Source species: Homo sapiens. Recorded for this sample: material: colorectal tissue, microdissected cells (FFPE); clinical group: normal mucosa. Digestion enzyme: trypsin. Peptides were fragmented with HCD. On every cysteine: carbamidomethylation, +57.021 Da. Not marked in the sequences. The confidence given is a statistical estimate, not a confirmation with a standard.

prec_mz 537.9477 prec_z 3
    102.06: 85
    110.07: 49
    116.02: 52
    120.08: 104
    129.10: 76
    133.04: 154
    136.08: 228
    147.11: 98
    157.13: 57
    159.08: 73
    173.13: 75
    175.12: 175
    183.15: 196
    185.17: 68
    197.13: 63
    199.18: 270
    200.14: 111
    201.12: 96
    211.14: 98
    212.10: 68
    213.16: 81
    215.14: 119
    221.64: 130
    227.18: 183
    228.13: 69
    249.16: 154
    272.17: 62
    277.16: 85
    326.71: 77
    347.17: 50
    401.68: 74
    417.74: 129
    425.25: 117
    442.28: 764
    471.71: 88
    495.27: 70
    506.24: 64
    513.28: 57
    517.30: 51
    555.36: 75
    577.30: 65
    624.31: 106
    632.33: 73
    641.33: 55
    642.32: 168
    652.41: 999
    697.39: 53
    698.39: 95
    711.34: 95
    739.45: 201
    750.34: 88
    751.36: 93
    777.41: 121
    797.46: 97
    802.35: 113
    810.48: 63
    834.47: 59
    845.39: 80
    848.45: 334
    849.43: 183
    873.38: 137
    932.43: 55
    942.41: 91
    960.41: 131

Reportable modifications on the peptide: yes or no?
No, there is none to report.

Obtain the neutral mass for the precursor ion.
The calculation (m/z − 1.00728) × 3 returns 1610.821 Da.

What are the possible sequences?
ELRGGECASPLPGLR
Estimated probability: 0.99
Competing matches: none

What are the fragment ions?
652.41: y6 | 442.28: y4 | 739.45: y7 | 183.15: int. PL-CO | 175.12: y1 | 642.32: b6 | 133.04: Imm-C(cam) | 873.38: b8 | 960.41: b9 | 221.64: y4(2+) | 215.14: a2 | 425.25: y4-NH3 | 802.35: b7 | 624.31: b6-H2O | 211.14: int. PL | 942.41: b9-H2O | 471.71: b9-H2O(2+) | 102.06: a1 | 845.39: a8 | 326.71: y6(2+) | 555.36: y5 | 401.68: b7(2+) | 159.08: int. AS | 495.27: b5-H2O | 810.48: y8 | 513.28: b5 | 932.43: a9

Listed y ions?
y1, y4, y5, y6, y7 and y8.